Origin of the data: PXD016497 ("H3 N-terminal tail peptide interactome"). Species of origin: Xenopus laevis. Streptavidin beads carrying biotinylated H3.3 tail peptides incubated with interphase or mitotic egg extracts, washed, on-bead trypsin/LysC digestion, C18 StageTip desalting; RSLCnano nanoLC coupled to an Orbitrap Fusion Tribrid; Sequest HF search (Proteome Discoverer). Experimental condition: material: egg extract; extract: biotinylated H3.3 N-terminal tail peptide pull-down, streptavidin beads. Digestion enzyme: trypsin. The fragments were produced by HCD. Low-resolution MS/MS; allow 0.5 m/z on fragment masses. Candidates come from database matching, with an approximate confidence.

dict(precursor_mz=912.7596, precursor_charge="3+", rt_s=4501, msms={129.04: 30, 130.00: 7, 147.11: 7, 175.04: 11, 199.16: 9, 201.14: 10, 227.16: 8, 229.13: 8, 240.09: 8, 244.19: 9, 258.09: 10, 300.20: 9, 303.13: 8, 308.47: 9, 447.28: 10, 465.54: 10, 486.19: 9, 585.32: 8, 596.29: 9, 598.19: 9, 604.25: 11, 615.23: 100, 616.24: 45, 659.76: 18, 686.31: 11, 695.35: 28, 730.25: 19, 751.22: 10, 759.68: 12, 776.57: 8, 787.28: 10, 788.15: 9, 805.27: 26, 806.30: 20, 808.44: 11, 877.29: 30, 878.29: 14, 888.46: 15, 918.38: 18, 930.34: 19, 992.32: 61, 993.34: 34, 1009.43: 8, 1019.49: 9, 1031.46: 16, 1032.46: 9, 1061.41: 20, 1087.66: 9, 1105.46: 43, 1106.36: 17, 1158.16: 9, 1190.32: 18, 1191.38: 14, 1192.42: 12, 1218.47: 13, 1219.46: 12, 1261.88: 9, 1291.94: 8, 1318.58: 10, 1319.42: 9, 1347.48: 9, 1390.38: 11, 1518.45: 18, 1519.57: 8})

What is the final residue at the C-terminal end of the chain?
It is arginine (R).

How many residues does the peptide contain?
23 residues long.

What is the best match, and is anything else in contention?
KVVEETEDMEQAELIDFDPSQQR - 0.99

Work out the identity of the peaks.
615.23 y5
992.32 y8
616.24 y5 isotope
1105.46 y9
993.34 y8 isotope
877.29 y7
695.35 b12²⁺
1061.41 b9 or b18²⁺
730.25 y6
930.34 b8 or b16²⁺
1518.45 b13
659.76 b11²⁺
1190.32 b10
1106.36 y9 isotope
878.29 y7 isotope
1191.38 b10 isotope
1218.47 y10
759.68 b13²⁺
1219.46 y10 isotope
686.31 b6
175.04 y1
751.22 b13-NH3²⁺ or b13-H2O²⁺
465.54 b8²⁺
1318.58 b11
787.28 a7
598.19 y5-NH3
1319.42 b11 isotope
1347.48 y11
303.13 y2
1519.57 b13 isotope
585.32 b5
229.13 b4²⁺

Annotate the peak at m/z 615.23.
m/z 615.23: y5, the last 5 residues (PSQQR), charge 1+.

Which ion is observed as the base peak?
For m/z 615.23, the assignment is y5: the last 5 residues (PSQQR), charge 1+.

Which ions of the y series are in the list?
y1, y2, y5, y6, y7, y8, y9, y10 and y11.

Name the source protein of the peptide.
DnaJ homolog subfamily A member 1 (dnaja1.L, Q8AVG6), residues 352 to 374.